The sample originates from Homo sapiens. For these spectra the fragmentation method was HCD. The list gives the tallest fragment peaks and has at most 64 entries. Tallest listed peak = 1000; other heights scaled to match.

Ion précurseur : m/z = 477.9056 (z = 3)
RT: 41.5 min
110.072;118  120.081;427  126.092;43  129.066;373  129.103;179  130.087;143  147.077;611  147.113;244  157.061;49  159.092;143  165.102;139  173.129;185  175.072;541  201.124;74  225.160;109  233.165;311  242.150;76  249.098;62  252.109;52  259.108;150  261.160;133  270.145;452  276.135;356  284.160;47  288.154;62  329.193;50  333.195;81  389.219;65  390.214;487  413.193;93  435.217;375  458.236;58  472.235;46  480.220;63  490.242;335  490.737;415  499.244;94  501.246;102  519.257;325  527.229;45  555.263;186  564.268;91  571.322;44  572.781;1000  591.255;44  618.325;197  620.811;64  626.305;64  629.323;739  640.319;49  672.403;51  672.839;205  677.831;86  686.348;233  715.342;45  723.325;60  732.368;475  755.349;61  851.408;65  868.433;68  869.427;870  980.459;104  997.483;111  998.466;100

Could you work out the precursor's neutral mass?
The m/z less the proton mass (1.00728), all multiplied by 3, is 1430.695 Da.

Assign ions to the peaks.
y9++ 572.781; y7 869.427; y10++ 629.323; a2 147.077; b2 175.072; y3 390.214; y6 732.368; b3-H2O 270.145; Imm-F 120.081; y8-NH3++ 490.737; int(FQ) 276.135; y8-H2O++ 490.242; y4 519.257; int(IF-CO) 233.165; y1 147.113; y11++ 672.839; y5 618.325; int(SI-CO) 173.129; y1-H2O 129.103; y1-NH3 130.087; Imm-W 159.092; int(IF) 261.160; Imm-H 110.072; y8 997.483; y8-NH3 980.459; y4-H2O 501.246; y8++ 499.244; int(FQH) 413.193; y9-NH3++ 564.268; y2 333.195; int(SI) 201.124; int(IFQ) 389.219; y10-NH3++ 620.811; int(HNVE) 480.220; b3 288.154; int(HN) 252.109; b2-H2O 157.061; p-NH3+++ 472.235; y6-NH3 715.342

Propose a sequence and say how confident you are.
SSIFQHNVEGWK
Reliability: near certain, 99%
Other possibilities: none

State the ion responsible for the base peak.
The ion observed at m/z 572.781 is y9++. It represents the last 9 residues (FQHNVEGWK), charge 2+.

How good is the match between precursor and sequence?
With a calculated m/z of 477.9054, the error comes to +0.5 ppm.